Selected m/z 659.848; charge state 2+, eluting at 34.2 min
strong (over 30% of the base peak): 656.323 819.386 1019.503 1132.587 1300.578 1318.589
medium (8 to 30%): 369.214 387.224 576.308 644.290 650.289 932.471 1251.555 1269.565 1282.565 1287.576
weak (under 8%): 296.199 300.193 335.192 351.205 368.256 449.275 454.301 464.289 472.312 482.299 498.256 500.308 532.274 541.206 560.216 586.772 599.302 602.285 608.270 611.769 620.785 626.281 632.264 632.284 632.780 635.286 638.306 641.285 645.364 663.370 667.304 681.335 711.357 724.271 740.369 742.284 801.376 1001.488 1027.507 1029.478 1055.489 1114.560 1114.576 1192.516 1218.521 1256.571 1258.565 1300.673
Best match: SVLSLYGTYTSK - 99%
Mods: none
Bonds covered: 8 of 11
Protein's organism: Caulobacter vibrioides
Measured neutral mass: 1317.681 Da
Order not shown by the fragments: S1-V2, T10-K12
Peaks accounted for:
- 335.192: y3
- 498.256: y4
- 599.302: y5
- 656.323: y6
- 819.386: y7
- 932.471: y8
- 1019.503: y9
- 1132.587: y10
- 300.193: b3
- 387.224: b4
- 500.308: b5
- 663.370: b6
- 801.376: y7-H2O
- 1001.488: y9-H2O
- 1114.576: y10-H2O
- 369.214: b4-H2O
- 482.299: b5-H2O
- 645.364: b6-H2O
- 472.312: a5

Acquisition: Source organism: Caulobacter vibrioides NA1000. The sample: strain: NA1000; medium: PYE. Protein digestion was performed with trypsin. The instrument used was timsTOF Pro.